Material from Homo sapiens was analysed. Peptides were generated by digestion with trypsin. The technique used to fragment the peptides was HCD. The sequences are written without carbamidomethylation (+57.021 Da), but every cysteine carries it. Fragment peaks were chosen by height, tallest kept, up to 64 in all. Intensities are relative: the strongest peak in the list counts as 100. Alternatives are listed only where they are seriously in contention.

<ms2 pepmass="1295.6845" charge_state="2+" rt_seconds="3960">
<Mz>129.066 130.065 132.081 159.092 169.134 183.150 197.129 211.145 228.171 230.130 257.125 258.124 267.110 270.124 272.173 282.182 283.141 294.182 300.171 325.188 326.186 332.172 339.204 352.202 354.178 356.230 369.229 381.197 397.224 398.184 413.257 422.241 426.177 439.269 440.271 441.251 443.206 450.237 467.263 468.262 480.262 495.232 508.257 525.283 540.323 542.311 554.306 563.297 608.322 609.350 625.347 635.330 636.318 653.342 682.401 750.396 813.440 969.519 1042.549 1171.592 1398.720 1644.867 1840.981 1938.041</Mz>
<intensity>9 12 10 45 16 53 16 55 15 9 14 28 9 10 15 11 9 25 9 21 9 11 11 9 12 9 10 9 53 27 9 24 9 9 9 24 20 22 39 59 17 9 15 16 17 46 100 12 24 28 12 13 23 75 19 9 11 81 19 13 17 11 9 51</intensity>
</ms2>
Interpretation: AGQPLWPPVFVNLETQMKPNAPR (99%)
Elemental formula: C119H184N32O31S
Matched intensity: 67%
Organism: Homo sapiens
Measured neutral mass: 2589.354 Da
Order taken from the database: A1-G2, P8-V9, F10-V11, N12-L13, T15-Q16, P19-A21, P22-R23
Peak labels: 129.066: b2+, 159.092: W immonium, 169.134: internal PV-CO, 183.150: internal PL-CO, 197.129: internal PV, 211.145: internal PL, 257.125: b3+, 272.173: y2+, 283.141: internal GQP, 294.182: internal PPV, 300.171: internal LW, 326.186: y3-NH3+, 339.204: internal QPL, 354.178: b4+, 397.224: internal PLW, 439.269: a5+, 441.251: internal PPVF, 450.237: b5-NH3+, 467.263: b5+, 480.262: internal WPPV, 525.283: internal QPLW, 540.323: internal PPVFV, 554.306: y5+, 625.347: a6+, 635.330: b6-H2O+, 636.318: b6-NH3+, 653.342: b6+, 682.401: y6+, 750.396: b7+, 813.440: y7+, 969.519: y17++, 1042.549: y9+, 1171.592: y10+, 1398.720: y12+, 1644.867: y14+, 1840.981: y16+, 1938.041: y17+